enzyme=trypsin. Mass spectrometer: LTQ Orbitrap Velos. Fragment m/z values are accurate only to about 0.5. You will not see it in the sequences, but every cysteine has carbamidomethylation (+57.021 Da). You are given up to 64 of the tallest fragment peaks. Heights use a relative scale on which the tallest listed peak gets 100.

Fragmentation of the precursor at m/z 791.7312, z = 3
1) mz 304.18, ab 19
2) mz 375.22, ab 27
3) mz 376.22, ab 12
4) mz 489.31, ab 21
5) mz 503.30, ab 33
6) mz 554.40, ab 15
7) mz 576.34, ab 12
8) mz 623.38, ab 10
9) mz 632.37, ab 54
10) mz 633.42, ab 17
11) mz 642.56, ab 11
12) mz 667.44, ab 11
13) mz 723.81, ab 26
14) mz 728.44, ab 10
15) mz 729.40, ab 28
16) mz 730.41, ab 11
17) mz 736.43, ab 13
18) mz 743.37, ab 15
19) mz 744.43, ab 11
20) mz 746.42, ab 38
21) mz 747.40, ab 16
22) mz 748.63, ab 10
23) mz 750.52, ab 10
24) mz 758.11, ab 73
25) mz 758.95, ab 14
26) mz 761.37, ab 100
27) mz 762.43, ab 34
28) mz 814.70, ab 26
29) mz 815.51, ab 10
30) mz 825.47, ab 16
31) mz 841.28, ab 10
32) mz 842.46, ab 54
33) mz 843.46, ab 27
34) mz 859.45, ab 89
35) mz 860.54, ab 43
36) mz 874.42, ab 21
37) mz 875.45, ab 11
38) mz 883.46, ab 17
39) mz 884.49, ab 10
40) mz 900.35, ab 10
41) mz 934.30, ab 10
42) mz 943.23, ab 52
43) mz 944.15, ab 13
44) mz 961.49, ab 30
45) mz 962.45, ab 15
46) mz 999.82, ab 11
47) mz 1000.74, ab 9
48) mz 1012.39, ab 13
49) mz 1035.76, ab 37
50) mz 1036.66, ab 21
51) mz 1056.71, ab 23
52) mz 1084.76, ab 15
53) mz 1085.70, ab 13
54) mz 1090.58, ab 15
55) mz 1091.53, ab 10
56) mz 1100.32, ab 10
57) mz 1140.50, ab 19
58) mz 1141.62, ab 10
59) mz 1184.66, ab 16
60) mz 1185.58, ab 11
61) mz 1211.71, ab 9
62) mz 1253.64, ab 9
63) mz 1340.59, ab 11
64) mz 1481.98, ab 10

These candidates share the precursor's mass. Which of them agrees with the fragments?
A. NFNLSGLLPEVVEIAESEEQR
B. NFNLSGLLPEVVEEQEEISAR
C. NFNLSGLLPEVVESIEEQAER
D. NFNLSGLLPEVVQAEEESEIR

Option C: NFNLSGLLPEVVESIEEQAER.

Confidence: firm
Explained peaks: 761.37 -> y(6), 859.45 -> b(8), 758.11 -> y(13)^2+, 842.46 -> b(8)-NH3, 632.37 -> y(5), 943.23 -> y(17)^2+, 860.54 -> b(8) iso1, 746.42 -> b(7), 1035.76 -> b(19)^2+, 762.43 -> y(6) iso1, 503.30 -> y(4), 961.49 -> y(8), 729.40 -> b(7)-NH3, 843.46 -> b(8)-NH3 iso1, 375.22 -> y(3), 814.70 -> y(14)^2+, 1056.71 -> y(19)^2+, 874.42 -> y(7), 489.31 -> b(4), 304.18 -> y(2), 1184.66 -> b(11), 747.40 -> b(7) iso1, 743.37 -> y(6)-H2O, 962.45 -> y(8) iso1, 1090.58 -> y(9), 576.34 -> b(5), 642.56 -> b(12)^2+, 875.45 -> y(7) iso1, 1185.58 -> b(11) iso1, 730.41 -> b(7)-NH3 iso1, 728.44 -> b(7)-H2O, 1100.32 -> b(20)^2+, 1091.53 -> y(9) iso1, 750.52 -> b(14)^2+